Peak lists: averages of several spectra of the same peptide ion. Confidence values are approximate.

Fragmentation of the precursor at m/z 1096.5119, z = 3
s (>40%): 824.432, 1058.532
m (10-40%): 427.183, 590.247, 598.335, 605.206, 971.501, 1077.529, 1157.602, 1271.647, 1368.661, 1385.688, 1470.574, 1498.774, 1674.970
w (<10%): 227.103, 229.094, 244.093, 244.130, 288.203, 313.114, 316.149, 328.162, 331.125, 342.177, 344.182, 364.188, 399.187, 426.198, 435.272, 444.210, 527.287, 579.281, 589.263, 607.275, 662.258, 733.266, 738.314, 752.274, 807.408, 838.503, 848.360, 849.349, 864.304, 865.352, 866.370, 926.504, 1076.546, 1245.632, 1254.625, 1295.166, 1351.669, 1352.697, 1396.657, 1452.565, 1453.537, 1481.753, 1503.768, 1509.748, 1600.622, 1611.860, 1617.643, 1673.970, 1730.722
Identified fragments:
internal PE 227.103
internal NN 229.094
y2 288.203
b3-H2O 313.114
internal SDL 316.149
internal NNV 328.162
b3 331.125
internal INN 342.177
b4-H2O 426.198
b4-NH3 427.183
y3 435.272
b4 444.210
a5 579.281
b5-H2O 589.263
b5-NH3 590.247
y4 598.335
b5 607.275
b6 738.314
y6-NH3 807.408
y6 824.432
b7-H2O 848.360
b7-NH3 849.349
b7 866.370
y7 971.501
y8 1058.532
y9 1157.602
y10-NH3 1254.625
y10 1271.647
y11-NH3 1368.661
y11 1385.688
y12-NH3 1481.753
y12 1498.774
y13 1611.860
Peptide candidates: {"QSDLYMQC(+57.02)LASCEFLINNVSFPEYFIR": "99%"}
Modifications: carbamidomethylation on C8 | Matched intensity: 72% | Backbone bonds with an ion: 16 of 26

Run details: The sample is from Escherichia coli. Fragmentation: HCD.